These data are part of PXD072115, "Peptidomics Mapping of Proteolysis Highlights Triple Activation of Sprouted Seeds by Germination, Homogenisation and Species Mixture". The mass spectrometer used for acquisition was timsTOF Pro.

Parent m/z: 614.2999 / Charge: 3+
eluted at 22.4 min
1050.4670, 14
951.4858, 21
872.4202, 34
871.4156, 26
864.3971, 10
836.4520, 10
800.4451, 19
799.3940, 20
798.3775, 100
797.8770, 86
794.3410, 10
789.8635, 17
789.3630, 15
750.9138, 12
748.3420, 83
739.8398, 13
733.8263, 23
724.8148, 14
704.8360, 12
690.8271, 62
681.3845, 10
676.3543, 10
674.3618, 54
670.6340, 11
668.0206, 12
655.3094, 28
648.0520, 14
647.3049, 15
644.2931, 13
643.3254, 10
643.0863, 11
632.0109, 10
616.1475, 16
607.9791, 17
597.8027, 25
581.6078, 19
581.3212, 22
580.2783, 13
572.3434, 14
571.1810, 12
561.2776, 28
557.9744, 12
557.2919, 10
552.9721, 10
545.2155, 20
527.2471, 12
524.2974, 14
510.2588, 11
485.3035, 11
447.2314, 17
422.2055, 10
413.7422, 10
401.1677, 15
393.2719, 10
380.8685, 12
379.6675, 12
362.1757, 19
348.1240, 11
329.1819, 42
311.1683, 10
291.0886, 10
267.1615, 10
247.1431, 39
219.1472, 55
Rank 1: VFVDADKDNYLNYHK (99%)
Modifications: none | Molecular formula: C84H121N21O26 | Precursor mass error: -0.7 ppm | Measured neutral mass: 1839.878 Da | Cleavage: one end was not made by the enzyme | Order taken from the database: K7-D8, N9-Y10, Y13-K15
Annotated peaks: 219.15 a2 | 247.14 b2 | 401.17 int. VDAD | 447.23 y3 | 561.28 y4 | 597.80 y9(2+) | 647.30 b6 | 655.31 y10(2+) | 674.36 y5 | 690.83 y11(2+) | 739.84 y12-NH3(2+) | 748.34 y12(2+) | 789.36 y13-NH3(2+) | 789.86 y13-NH3(2+) isotope | 797.88 y13(2+) | 798.38 y13(2+) isotope | 871.42 y14(2+) | 872.42 b8-H2O | 951.49 y7